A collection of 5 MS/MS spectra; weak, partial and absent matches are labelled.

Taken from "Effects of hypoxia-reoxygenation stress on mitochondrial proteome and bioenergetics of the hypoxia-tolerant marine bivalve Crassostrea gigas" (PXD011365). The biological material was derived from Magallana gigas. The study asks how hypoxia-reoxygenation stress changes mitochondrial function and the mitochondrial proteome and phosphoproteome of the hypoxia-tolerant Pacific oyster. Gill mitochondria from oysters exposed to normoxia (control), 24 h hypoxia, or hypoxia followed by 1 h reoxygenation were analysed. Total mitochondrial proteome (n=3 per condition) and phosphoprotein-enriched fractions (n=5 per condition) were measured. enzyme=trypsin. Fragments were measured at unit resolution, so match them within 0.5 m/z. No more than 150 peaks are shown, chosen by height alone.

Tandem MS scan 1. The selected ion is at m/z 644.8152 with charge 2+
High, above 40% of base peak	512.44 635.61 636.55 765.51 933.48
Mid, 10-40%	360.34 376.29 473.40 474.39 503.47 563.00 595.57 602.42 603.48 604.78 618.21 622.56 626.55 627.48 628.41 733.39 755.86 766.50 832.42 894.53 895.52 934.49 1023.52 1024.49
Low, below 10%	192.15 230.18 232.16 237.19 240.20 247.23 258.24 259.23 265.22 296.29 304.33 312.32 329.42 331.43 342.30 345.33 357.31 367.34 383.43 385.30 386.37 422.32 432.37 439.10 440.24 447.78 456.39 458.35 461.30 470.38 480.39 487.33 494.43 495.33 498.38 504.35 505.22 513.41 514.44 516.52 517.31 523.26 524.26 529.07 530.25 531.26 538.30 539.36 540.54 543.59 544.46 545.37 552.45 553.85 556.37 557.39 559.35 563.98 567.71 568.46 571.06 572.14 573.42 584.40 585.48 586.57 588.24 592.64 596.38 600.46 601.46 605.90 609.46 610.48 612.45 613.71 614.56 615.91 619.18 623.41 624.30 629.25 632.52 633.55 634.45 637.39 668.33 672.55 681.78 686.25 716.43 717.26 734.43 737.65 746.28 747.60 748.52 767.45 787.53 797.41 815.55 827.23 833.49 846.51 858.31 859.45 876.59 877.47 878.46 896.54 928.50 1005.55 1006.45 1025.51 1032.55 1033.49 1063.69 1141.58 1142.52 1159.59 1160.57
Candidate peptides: no peptide assigned
Neutral mass: 1287.616 Da

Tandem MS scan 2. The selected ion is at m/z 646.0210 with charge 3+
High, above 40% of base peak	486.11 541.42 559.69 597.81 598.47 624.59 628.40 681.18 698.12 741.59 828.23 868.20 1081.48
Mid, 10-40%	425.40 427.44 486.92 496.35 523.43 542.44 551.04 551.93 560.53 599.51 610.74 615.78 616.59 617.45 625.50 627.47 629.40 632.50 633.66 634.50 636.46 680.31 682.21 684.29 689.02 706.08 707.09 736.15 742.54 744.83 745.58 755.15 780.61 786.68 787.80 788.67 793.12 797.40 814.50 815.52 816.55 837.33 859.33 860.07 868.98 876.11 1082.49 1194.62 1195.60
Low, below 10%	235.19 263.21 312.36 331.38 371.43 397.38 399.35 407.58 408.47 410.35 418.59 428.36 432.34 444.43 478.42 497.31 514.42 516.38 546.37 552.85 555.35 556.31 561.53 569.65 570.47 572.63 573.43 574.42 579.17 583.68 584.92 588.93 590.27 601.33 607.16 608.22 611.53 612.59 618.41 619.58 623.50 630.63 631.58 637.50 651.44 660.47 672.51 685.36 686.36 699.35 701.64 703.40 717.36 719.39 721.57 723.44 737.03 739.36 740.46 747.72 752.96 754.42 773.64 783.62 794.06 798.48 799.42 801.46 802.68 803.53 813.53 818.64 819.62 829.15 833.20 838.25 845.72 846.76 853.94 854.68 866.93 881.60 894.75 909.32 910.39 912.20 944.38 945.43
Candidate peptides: no confident match
Neutral mass: 1935.041 Da

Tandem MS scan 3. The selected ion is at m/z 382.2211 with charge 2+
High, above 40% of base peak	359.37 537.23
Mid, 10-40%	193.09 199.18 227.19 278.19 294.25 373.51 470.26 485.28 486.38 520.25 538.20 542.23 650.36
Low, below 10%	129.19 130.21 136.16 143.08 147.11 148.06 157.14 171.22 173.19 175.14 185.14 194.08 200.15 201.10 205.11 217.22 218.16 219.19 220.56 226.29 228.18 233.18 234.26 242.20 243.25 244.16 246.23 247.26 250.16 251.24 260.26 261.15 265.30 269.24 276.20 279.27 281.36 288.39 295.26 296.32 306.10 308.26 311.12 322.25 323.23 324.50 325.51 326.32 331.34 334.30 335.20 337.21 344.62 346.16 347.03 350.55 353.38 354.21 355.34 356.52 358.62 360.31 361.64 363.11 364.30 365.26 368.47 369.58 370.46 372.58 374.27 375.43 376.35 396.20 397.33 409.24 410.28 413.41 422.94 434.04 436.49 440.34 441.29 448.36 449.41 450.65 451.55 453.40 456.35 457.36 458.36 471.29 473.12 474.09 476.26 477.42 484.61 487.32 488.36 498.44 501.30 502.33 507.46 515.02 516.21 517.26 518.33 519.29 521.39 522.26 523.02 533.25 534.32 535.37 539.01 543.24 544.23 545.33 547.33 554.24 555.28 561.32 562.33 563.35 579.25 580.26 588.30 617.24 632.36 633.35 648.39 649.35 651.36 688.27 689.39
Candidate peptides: unknown
Neutral mass: 762.428 Da

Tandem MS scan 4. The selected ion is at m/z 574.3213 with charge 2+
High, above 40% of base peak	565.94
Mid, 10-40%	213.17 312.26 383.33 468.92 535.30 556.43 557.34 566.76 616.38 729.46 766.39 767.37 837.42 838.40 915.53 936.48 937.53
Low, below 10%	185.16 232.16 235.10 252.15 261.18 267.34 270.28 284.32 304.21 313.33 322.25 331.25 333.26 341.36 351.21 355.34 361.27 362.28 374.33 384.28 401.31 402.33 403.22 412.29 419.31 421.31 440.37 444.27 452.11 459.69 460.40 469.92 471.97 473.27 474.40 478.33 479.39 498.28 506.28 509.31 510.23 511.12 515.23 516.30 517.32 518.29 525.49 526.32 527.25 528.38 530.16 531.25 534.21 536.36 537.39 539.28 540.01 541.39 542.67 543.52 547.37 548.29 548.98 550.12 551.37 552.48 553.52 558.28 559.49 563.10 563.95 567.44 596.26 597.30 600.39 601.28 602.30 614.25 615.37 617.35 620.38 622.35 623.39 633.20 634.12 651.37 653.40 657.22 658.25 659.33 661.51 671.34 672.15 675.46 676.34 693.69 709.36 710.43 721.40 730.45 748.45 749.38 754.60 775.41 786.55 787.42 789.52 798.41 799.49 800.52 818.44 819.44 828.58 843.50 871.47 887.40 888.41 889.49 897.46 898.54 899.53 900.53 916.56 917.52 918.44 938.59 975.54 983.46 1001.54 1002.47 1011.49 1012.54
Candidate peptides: no reliable match
Neutral mass: 1146.628 Da

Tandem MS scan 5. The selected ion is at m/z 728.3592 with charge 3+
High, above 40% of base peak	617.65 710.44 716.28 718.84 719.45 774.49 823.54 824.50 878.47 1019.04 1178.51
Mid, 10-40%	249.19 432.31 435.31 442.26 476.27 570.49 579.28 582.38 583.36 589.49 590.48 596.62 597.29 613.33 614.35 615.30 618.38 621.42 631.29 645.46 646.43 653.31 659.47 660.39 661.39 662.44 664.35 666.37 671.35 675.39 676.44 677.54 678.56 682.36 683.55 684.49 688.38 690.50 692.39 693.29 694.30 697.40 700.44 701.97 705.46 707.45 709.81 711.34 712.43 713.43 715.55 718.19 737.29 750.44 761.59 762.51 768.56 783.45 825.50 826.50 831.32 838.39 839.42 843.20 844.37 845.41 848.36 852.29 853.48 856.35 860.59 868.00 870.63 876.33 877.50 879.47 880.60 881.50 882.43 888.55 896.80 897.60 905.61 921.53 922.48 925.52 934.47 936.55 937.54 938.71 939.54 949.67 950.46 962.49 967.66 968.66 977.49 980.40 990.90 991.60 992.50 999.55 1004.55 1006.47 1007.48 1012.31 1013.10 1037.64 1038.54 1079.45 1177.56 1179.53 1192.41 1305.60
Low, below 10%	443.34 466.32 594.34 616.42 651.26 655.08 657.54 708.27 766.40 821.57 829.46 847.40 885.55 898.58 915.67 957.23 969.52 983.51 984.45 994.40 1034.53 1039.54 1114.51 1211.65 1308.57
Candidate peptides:
  LSC(cam)QEPNSYILFADIDGIK (0.45)
  LSC(cam)QEPNSYLLFADIDGIK (0.45)
The I/L forms fit the peaks equally well.
Neutral mass: 2182.056 Da
Assigned peaks for the leading candidate: 432.31 [y4] | 660.39 [y6 +DI] | 878.47 [y8 +FA] | 991.60 [y9 +L] | 783.45 [y14 2+] | 618.38 [b5] | 829.46 [b7 +PN] | 1079.45 [b9 +SY] | 596.62 [b10 2+ +I] | 1305.60 [b11 +L] | 762.51 [b13 2+ +FA] | 962.49 [b17 2+] | 1019.04 [b18 2+ +I] | 879.47 [y8 M+1] | 992.50 [y9 M+1]